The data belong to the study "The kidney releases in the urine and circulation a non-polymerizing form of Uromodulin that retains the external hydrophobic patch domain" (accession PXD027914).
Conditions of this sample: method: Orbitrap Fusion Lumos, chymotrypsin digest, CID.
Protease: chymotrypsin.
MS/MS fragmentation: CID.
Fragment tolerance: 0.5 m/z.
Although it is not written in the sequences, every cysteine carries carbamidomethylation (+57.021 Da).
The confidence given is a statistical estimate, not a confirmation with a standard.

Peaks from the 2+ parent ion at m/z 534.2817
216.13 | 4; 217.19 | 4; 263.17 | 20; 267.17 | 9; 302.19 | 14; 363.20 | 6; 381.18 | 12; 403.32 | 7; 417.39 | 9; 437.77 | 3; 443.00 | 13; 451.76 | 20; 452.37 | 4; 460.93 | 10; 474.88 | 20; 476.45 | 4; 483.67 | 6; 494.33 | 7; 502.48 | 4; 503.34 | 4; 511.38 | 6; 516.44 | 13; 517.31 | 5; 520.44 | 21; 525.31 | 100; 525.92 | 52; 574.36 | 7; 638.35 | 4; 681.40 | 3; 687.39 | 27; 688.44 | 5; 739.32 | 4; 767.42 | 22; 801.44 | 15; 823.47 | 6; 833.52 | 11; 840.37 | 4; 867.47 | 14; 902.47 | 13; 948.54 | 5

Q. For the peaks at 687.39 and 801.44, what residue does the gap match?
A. gap=114.05; residue=asparagine (N); residue mass=114.04

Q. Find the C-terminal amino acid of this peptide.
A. Phenylalanine, written F.

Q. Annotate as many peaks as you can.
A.
267.17 → y2+
381.18 → y3+
494.33 → y4+
739.32 → y6+
867.47 → y7+
574.36 → b5+
687.39 → b6+
801.44 → b7+
902.47 → b8+
451.76 → b8++
363.20 → y3-H2O+
525.31 → parent-H2O++
688.44 → b6+ 13C

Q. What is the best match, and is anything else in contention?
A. SLKNMINTF (99%)

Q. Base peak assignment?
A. The identity of the m/z 525.31 peak is parent-H2O++: the whole peptide after loss of water.

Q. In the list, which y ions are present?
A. y2, y3, y4, y6 and y7.

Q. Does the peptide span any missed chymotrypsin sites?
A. Yes; the enzyme missed 1, after L2.

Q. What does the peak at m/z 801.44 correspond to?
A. m/z 801.44 represents b7+, namely the first 7 residues (SLKNMIN), charge 1+.